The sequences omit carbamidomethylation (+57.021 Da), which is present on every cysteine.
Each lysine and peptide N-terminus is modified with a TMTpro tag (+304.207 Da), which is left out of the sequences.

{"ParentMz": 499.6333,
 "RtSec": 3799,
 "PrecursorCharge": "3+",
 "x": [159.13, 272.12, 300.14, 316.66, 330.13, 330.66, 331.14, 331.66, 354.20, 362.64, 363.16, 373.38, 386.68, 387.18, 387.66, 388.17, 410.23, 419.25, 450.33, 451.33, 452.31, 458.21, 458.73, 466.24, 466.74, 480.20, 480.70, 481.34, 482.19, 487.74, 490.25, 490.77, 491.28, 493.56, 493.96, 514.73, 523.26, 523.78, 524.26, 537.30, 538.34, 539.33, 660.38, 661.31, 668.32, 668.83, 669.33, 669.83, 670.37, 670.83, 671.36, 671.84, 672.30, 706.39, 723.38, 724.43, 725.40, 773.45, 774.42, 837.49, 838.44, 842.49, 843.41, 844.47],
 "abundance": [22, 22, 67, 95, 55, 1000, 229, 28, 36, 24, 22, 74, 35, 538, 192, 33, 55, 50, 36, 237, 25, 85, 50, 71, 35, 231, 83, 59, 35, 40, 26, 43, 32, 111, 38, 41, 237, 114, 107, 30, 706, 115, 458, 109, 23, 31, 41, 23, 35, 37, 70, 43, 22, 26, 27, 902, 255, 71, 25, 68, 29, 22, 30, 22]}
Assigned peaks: immonium W at 159.13 | b3²⁺ at 330.66 | b4²⁺ at 387.18 | y4²⁺ at 419.25 | y1 at 451.33 | y1 iso1 at 452.31 | b5²⁺ at 480.20 | y5²⁺ at 487.74 | prec-H2O³⁺ at 493.56 | b2 at 523.26 | b6²⁺ at 523.78 | y2 at 538.34 | y2 iso1 at 539.33 | b3 at 660.38 | b3 iso1 at 661.31 | y3-H2O at 706.39 | y3 at 724.43 | y3 iso1 at 725.40 | b4 at 773.45 | b4 iso1 at 774.42 | y4 at 837.49 | y4 iso1 at 838.44
Ranking:
* AFHIWSK: 0.95
Mods: only the fixed ones
Intensity explained: 71%
Bond coverage: 5 of 6
From protein: Condensin-2 complex subunit D3 (NCAPD3, P42695)
Observed mass: 1495.878 Da
Order not shown by the fragments: A1-F2

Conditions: Organism(s): Homo sapiens. Ramos cells treated with competitors (50 µM, 3 h) then alkyne probes (10 µM, 1 h); lysate click-conjugated to biotin-azide, streptavidin-enriched, on-bead trypsin digest, TMT labelled, fractionated; C18 nanoLC, Orbitrap MS3-based TMT quantification. Experimental condition: strain: Ramos; material: cells; extract: streptavidin enrichment of probe-labelled proteins (protein-directed ABPP); method: TMT multiplex, MS3, Orbitrap; multiplexed conditions: DMSO or competitors FWG-1A, FWG-1B, FWG-2A, FWG-2B (50 µM, 3 h) followed by alkyne probes FWG-3A, FWG-3B, FWG-4A, FWG-4B (10 µM, 1 h); fraction: 01. Digestion of the proteins employed trypsin. Note that fragmentation was by CID. Low-resolution MS/MS; allow 0.5 m/z on fragment masses.